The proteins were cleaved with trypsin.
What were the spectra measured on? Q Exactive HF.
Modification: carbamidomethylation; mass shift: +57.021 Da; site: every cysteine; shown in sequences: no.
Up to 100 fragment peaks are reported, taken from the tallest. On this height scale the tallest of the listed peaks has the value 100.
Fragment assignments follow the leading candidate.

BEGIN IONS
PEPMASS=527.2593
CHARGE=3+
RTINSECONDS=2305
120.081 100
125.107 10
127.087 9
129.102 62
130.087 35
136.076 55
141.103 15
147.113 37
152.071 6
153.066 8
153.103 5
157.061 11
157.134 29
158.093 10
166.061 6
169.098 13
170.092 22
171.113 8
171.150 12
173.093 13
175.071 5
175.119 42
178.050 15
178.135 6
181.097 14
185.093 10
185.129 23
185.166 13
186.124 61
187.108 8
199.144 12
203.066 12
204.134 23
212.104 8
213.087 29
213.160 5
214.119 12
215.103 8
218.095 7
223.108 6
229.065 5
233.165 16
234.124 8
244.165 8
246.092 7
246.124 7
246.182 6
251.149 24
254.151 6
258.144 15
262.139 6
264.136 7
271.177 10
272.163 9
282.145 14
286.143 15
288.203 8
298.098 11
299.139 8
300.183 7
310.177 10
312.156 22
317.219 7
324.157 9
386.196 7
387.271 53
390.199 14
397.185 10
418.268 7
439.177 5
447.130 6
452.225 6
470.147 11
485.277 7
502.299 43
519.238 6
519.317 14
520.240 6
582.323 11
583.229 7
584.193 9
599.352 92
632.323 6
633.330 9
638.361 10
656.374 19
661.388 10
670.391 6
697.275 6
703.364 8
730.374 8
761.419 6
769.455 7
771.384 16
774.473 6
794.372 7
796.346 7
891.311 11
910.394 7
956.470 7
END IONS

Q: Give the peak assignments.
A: 175.12 y1 +R, 288.20 y2 +I, 387.27 y3 +V, 502.30 y4 +D, 599.35 y5 +P, 300.18 y5++, 670.39 y6 +A, 956.47 y9 +GDN, 214.12 b2 +NV, 796.35 b7, 910.39 b8 +N, 158.09 y1-NH3, 271.18 y2-NH3, 485.28 y4-NH3, 582.32 y5-NH3, 310.18 b3-NH3, 186.12 a2, 312.16 internal PDV, 447.13 internal CGDN, 470.15 internal HCGD

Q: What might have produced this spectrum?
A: NVLHCGDNAPDVIR - very high

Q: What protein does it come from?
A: GTP cyclohydrolase 1 type 2 homolog (PMI0556, B4ESP6, Proteus mirabilis), residues 153 to 166.

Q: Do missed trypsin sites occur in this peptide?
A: None present.